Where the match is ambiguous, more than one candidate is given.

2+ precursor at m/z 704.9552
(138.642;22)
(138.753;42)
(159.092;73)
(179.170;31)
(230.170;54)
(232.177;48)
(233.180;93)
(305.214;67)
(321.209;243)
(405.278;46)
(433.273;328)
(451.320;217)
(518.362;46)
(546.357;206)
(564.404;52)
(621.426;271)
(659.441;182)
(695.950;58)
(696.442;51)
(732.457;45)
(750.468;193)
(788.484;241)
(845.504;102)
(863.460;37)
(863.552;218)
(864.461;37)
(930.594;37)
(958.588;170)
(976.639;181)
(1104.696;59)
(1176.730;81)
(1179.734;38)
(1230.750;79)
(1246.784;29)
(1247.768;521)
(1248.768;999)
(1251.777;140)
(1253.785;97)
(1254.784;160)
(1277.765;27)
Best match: (tmtpro)-QILEGLK(tmtpro)
How sure: 0.99
Modified residues: a TMTpro tag on the N-terminus and a TMTpro tag on K7
Elemental formula: C52[13C]14H115N11[15N]4O17
Theoretical neutral mass: 1407.8946 Da
Intensity explained: 48%
Bond coverage: 6 of 6
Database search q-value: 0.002
Fragment assignments: 433.273: b1, 621.426: y3, 788.484: b4, 863.552: y5, 451.320: y1, 546.357: b2, 750.468: y4, 659.441: b3, 976.639: y6, 958.588: b6, 845.504: b5, 305.214: cleaved tag, 695.950: precursor-H2O++, 564.404: y2, 696.442: precursor-NH3++, 518.362: a2, 405.278: a1, 732.457: y4-H2O, 930.594: a6

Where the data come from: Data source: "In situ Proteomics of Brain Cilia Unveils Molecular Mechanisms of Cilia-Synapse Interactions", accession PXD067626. Taxon: Mus musculus. The sample: extract: streptavidin-enriched biotinylated proteins; fraction: fraction 8. Enzymatic digestion was performed using trypsin. Spectra were acquired by HCD fragmentation.